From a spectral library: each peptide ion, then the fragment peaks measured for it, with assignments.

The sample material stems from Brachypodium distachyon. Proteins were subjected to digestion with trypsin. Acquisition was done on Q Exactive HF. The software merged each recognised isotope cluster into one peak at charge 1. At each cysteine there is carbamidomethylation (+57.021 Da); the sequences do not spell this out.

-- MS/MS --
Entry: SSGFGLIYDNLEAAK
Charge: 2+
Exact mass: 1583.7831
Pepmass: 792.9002
| Mass | Rel. Int. | Ion |
| --- | --- | --- |
| 120.081 | 0.51 | immonium F |
| 129.102 | 0.25 | y1-H2O |
| 130.087 | 0.10 | y1-NH3 |
| 136.075 | 0.10 | immonium Y |
| 143.118 | 0.05 | internal GL-CO |
| 147.077 | 0.07 | a2 |
| 147.113 | 0.21 | y1 |
| 157.061 | 0.09 | b2-H2O |
| 171.113 | 0.07 | internal GL |
| 175.071 | 0.09 | b2 |
| 177.103 | 0.15 | internal GF-CO |
| 183.113 | 0.06 |  |
| 183.149 | 0.22 |  |
| 201.123 | 0.11 | y2-NH3 |
| 205.097 | 0.09 | internal GF |
| 211.144 | 0.12 |  |
| 214.082 | 0.33 | b3-H2O |
| 218.150 | 0.09 | y2 |
| 227.103 | 0.10 |  |
| 232.093 | 0.21 | b3 |
| 244.165 | 0.06 |  |
| 258.144 | 0.09 |  |
| 262.119 | 0.14 | internal GFG |
| 270.108 | 0.08 |  |
| 273.159 | 0.06 |  |
| 284.197 | 0.10 | internal GLI |
| 289.186 | 0.20 | y3 |
| 341.145 | 0.16 |  |
| 347.206 | 0.11 |  |
| 351.167 | 0.20 |  |
| 358.180 | 0.10 |  |
| 359.156 | 0.09 |  |
| 375.205 | 0.08 | internal GFGL |
| 401.146 | 0.08 |  |
| 418.171 | 0.13 | b5-H2O |
| 418.224 | 0.20 | y4 |
| 436.181 | 0.06 | b5 |
| 447.220 | 0.08 |  |
| 458.223 | 0.15 |  |
| 462.234 | 0.05 |  |
| 504.247 | 0.09 |  |
| 513.246 | 0.09 |  |
| 521.273 | 0.20 | a6 |
| 531.249 | 0.20 |  |
| 549.266 | 0.15 | b6 |
| 645.356 | 0.19 | y6 |
| 691.372 | 0.06 |  |
| 692.384 | 0.17 |  |
| 760.388 | 0.23 | y7 |
| 778.401 | 0.07 |  |
| 779.410 | 0.21 |  |
| 815.427 | 0.18 |  |
| 886.454 | 0.09 |  |
| 892.492 | 0.12 |  |
| 923.445 | 1.00 | y8 |
| 1001.520 | 0.10 |  |
| 1015.504 | 0.09 |  |
| 1036.530 | 0.82 | y9 |
| 1040.529 | 0.09 |  |
| 1128.569 | 0.13 |  |
| 1149.607 | 0.16 | y10 |
| 1187.628 | 0.06 |  |
| 1206.638 | 0.46 | y11 |
| 1250.660 | 0.13 |  |
Conf.: high